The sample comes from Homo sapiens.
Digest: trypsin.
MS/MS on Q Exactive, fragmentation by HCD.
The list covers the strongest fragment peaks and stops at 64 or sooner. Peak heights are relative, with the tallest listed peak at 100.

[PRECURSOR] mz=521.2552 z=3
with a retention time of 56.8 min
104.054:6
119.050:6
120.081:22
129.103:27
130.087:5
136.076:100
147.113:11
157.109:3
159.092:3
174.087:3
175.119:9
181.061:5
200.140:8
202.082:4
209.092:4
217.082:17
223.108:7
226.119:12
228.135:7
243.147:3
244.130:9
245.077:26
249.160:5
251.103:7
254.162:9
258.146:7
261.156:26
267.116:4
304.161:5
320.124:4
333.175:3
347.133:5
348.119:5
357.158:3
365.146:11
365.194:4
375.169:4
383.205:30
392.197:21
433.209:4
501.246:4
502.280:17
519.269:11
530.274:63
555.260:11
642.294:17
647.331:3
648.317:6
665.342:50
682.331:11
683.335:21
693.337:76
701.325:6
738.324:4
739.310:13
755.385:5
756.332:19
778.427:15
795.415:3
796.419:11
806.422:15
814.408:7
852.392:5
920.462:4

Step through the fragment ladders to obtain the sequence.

The 3+ precursor at m/z 521.2552 corresponds to a neutral mass of 1560.744 Da.

y series | from C-terminus | start H2O + H+ (19.018):
y1 147.113: +128.095 = K
y2 261.156: +114.043 = N
y3 392.197: +131.041 = M
y4 555.260: +163.063 = Y
y5 642.294: +87.034 = S
y6 756.332: +114.038 = N
Remaining mass between the last y ion and MH+: 805.42 = a gap that this step does not resolve

b series read N-terminus first; origin at a proton (1.007):
b2 254.162: +253.155 = perhaps P + R (order unknown)
b3 383.205: +129.043 = E
b4 530.274: +147.069 = F
b5 693.337: +163.063 = Y
b6 806.422: +113.085 = L/I
b7 920.462: +114.040 = N

These steps get as far as (253.155 Da)EFYLNSYMNK, leaving the gaps open. Each L may be isoleucine.

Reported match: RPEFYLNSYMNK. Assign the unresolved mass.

Gap 253.155 -> RP (253.154)
Whole peptide: calculated 1560.739 Da, measured 1560.744.

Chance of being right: 99%
Peak annotations: 104.054 -> immonium M, 120.081 -> immonium F, 129.103 -> y(1)-H2O, 130.087 -> y(1)-NH3, 136.076 -> immonium Y, 147.113 -> y(1), 174.087 -> int NS-CO, 200.140 -> int LN-CO, 202.082 -> int NS, 223.108 -> int SY-CO, 228.135 -> int LN, 243.147 -> y(2)-H2O, 244.130 -> y(2)-NH3, 251.103 -> int SY, 254.162 -> b(2), 261.156 -> y(2), 347.133 -> int NSY-H2O, 365.146 -> int NSY, 365.194 -> b(3)-H2O, 375.169 -> y(3)-NH3, 383.205 -> b(3), 392.197 -> y(3), 502.280 -> a(4), 530.274 -> b(4), 555.260 -> y(4), 642.294 -> y(5), 665.342 -> a(5), 693.337 -> b(5), 738.324 -> y(6)-H2O, 739.310 -> y(6)-NH3, 756.332 -> y(6), 778.427 -> a(6), 806.422 -> b(6), 852.392 -> y(7)-NH3, 920.462 -> b(7)